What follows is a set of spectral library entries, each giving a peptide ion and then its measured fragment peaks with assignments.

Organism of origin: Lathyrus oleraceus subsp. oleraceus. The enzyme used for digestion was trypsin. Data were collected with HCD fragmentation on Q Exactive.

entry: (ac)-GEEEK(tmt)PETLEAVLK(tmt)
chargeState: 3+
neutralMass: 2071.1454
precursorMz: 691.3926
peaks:
110.071: 4%
120.081: 13%
143.118: 4%
169.133: 4%
171.113: 2%
173.092: 3%
173.150: 3%
175.119: 7%
187.144: 9%
188.160: 4%
197.128: 4%
199.108: 11%
201.087: 6% <a2>
213.087: 4%
215.139: 7%
227.103: 23%
229.082: 12% <b2>
229.167: 3%
230.158: 3%
230.170: 100% <cleaved tag>
230.182: 3%
231.097: 3%
241.082: 14%
243.134: 5%
259.093: 10%
284.124: 4%
310.139: 21% <int(PET-18)>
313.243: 10%
314.171: 3% <int(LEA)>
326.172: 3%
328.150: 20% <int(PET)>
330.270: 6%
352.113: 3%
358.124: 7% <b3>
376.275: 58% <y1>
386.260: 6%
395.229: 3%
422.716: 2% <b5^2+>
423.222: 3%
441.232: 3% <int(PETL)>
455.319: 3%
487.307: 15%
489.360: 65% <y2>
584.361: 4% <int(EK(tmt)P)>
588.429: 16% <y3>
605.781: 3%
616.350: 5% <int(EEK(tmt))>
643.365: 3%
659.465: 20% <y4>
667.397: 3%
685.404: 3% <int(K(tmt)PET)>
770.497: 4% <y5-18>
788.509: 6% <y5>
816.429: 17% <a5>
826.413: 3% <b5-18>
844.425: 40% <b5>
847.981: 2%
940.446: 5%
1070.522: 6% <b7>
1153.557: 6% <b8-18>
1171.573: 4% <b8>
1625.114: 2%
1989.756: 3%
2074.397: 3%
Reliability: 99%